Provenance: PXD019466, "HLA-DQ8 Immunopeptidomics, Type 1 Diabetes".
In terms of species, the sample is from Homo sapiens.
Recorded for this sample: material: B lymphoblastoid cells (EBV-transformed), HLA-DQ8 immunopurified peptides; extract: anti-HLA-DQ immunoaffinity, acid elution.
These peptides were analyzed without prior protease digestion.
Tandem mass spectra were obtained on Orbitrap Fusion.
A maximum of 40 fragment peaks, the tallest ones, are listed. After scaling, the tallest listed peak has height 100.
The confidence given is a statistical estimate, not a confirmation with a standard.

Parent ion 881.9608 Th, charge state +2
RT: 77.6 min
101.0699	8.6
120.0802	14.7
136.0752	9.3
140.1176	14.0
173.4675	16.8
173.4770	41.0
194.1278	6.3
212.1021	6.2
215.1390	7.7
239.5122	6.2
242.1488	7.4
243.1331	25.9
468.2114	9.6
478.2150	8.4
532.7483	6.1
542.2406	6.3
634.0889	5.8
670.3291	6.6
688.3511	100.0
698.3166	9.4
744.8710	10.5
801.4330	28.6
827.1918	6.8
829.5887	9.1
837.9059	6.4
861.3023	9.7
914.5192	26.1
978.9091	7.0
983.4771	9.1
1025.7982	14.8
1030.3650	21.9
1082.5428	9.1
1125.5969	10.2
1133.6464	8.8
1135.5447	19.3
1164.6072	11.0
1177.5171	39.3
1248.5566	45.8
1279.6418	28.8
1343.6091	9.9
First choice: IELQDSYLLPISEDK [99%]
PTMs: none | Chemical formula: C79H127N17O28 | Theoretical neutral mass: 1761.9036 Da | Precursor mass error: +1.9 ppm | Explained intensity: 39% | Bond coverage: 7 of 14 | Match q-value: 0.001 | From protein: Semaphorin-4A (SEMA4A, Q9H3S1) | Species: Homo sapiens | Observed mass: 1761.907 Da | Stretches of unproven order: I1-E2, L3-Q4, S6-Y7, P10-I11, S12-K15
Fragment matches: 688.3511 y(6), 1279.6418 y(11), 801.4330 y(7), 914.5192 y(8), 243.1331 b(2), 1164.6072 y(10), 136.0752 imm. Y, 101.0699 imm. Q, 478.2150 y(4), 215.1390 a(2)